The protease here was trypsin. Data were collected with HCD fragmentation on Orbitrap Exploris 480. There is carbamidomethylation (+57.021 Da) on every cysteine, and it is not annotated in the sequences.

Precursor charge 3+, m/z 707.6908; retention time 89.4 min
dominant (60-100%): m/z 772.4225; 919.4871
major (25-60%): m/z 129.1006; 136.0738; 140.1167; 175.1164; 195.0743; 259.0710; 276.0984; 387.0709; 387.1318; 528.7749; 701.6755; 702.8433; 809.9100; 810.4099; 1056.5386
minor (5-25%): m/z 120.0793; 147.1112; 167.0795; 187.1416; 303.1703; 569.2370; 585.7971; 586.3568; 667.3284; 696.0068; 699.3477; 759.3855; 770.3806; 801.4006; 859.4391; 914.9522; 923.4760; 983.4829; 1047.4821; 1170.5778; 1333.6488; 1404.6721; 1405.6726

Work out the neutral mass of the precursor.
It is 2120.051 Da, since (m/z − 1.00728) × 3 gives that value.

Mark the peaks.
175.1164: y1 +R | 303.1703: y2 +Q | 586.3568: y5 +GLI | 772.4225: y7 +GE | 919.4871: y8 +F | 1056.5386: y9 +H | 528.7749: y9++ | 1170.5778: y10 +N | 585.7971: y10++ | 1333.6488: y11 +Y | 667.3284: y11++ | 1404.6721: y12 +A | 702.8433: y12++ | 759.3855: y13++ +I | 809.9100: y14++ +T | 859.4391: y15++ +V | 923.4760: y16++ +Q | 276.0984: b2 +QM[+15.9949] | 801.4006: y14-NH3++ | 914.9522: y16-NH3++ | 259.0710: b2-NH3 | 387.1318: b3-NH3 | 699.3477: b6-H2O | 770.3806: b7-H2O | 1047.4821: b9-H2O | 701.6755: prec-H2O+++ | 120.0793: Imm-F | 136.0738: Imm-Y | 810.4099: y14++ M+1 | 1405.6726: y12 M+1

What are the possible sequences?
QM[+15.9949]QVTIAYNHFGEGLIQR (high)

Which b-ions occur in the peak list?
b2.

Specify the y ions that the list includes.
y1, y2, y5, y7, y8, y9, y10, y11, y12, y13, y14, y15 and y16.

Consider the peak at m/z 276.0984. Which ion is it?
The ion b2 gives the peak at m/z 276.0984; it corresponds to the first 2 residues (QM), charge 1+.